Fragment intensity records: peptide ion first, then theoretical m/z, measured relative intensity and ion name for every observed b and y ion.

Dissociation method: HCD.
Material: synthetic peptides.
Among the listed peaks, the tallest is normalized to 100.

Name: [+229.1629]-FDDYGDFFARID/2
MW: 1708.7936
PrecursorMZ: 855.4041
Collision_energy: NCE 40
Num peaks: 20
247.129 10 y2+
377.239 21 b1+
403.230 6 y3+
474.267 8 y4+
492.266 48 b2+
607.292 77 b3+
621.336 6 y5+
732.343 14 b10++
768.404 73 y6+
770.356 11 b4+
827.377 12 b5+
883.431 3 y7+
940.452 6 y8+
942.404 100 b6+
1089.473 27 b7+
1103.516 38 y9+
1218.543 16 y10+
1236.541 7 b8+
1307.578 6 b9+
1333.570 5 y11+

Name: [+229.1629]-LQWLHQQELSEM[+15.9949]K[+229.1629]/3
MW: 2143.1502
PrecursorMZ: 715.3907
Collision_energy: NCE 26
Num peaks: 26
343.254 3 b1+
376.276 17 y1+
426.739 2 y5++
454.271 28 b5++
471.313 7 b2+
518.300 52 b6++
523.311 15 y2+
555.289 2 y7++
582.330 47 b7++
619.318 8 y8++
646.851 100 b8++
652.354 15 y3+
657.392 15 b3+
687.848 17 y9++
703.393 55 b9++
739.386 50 y4+
746.909 18 b10++
770.476 35 b4+
811.430 10 b11++
852.470 28 y5+
884.948 7 b12++
907.535 32 b5+
981.512 17 y6+
1035.594 7 b6+
1109.571 17 y7+
1237.630 7 y8+

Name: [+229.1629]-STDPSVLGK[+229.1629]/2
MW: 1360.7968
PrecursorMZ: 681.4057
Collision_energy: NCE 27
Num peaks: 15
317.202 5 b1+
376.276 4 y1+
418.250 3 b2+
433.297 9 y2+
533.277 100 b3+
546.381 7 y3+
645.450 2 y4+
717.362 1 b5+
732.482 1 y5+
816.430 4 b6+
829.534 75 y6+
929.514 4 b7+
944.561 3 y7+
986.536 1 b8+
1045.609 2 y8+

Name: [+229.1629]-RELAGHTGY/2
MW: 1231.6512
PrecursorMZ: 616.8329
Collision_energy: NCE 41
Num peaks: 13
182.081 23 y1+
239.103 19 y2+
350.221 9 b4++
378.732 34 b5++
386.271 18 b1+
447.261 61 b6++
477.209 7 y4+
515.314 16 b2+
526.296 30 b8++
628.398 10 b3+
699.435 22 b4+
756.457 100 b5+
893.515 13 b6+

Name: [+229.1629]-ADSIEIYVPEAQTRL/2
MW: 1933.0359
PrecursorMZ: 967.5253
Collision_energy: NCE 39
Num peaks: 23
288.203 5 y2+
301.207 30 b1+
389.251 6 y3+
416.234 93 b2+
503.266 52 b3+
517.309 4 y4+
588.346 71 y5+
616.350 33 b4+
717.389 20 y6+
745.393 100 b5+
814.442 52 y7+
858.477 61 b6+
901.978 8 b14++
913.510 18 y8+
1021.540 54 b7+
1076.573 33 y9+
1120.609 30 b8+
1189.658 22 y10+
1318.700 20 y11+
1346.704 4 b10+
1431.784 7 y12+
1518.816 27 y13+
1633.843 7 y14+

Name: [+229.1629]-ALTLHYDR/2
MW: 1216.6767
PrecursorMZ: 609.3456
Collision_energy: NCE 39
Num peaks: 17
175.119 100 y1+
290.146 6 y2+
301.207 32 b1+
383.245 19 b5++
414.291 17 b2+
453.209 7 y3+
464.776 7 b6++
515.339 47 b3+
522.290 13 b7++
590.268 7 y4+
628.423 61 b4+
703.352 8 y5+
765.482 14 b5+
804.400 12 y6+
917.484 16 y7+
928.545 6 b6+
1043.572 26 b7+